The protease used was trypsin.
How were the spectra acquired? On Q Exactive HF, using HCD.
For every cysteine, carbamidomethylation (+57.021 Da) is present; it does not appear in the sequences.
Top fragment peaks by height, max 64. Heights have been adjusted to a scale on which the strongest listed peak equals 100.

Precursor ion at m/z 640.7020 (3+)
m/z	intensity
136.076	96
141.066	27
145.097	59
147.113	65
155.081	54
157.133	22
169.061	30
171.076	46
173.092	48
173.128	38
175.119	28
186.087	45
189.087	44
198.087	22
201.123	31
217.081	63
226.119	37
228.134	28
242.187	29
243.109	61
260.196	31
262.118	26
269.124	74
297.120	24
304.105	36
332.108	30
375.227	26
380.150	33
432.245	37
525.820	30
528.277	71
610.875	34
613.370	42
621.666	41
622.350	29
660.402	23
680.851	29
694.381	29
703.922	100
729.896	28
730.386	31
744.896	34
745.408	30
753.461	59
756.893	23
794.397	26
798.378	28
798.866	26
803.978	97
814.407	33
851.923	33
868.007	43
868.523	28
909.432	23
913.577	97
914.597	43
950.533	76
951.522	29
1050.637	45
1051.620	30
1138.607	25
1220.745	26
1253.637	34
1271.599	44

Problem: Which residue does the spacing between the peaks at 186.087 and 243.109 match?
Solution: The two peaks differ by 57.022; this matches glycine (G), residue mass 57.021.

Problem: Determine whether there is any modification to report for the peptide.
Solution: None.

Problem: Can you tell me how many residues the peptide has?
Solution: Length: 19 residues.

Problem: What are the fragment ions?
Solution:
* 703.92 = y13^2
* 803.98 = y15^2
* 913.58 = y8
* 147.11 = y1
* 243.11 = b3
* 753.46 = y14^2
* 186.09 = b2
* 1050.64 = y9
* 868.01 = y17^2
* 610.88 = y11^2
* 260.20 = y2
* 169.06 = b2-17
* 525.82 = y9^2
* 242.19 = y2-18
* 1220.75 = y11
* 297.12 = b4-17
* 660.40 = y12^2

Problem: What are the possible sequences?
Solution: ANGATVSVGIHPSKVEIIK 0.99
Probably co-isolated: ATASSSYDSTPDHLIIDK [z=3] - b2 173.09, y3 375.23, y8 950.53, y10 1138.61, y11 1253.64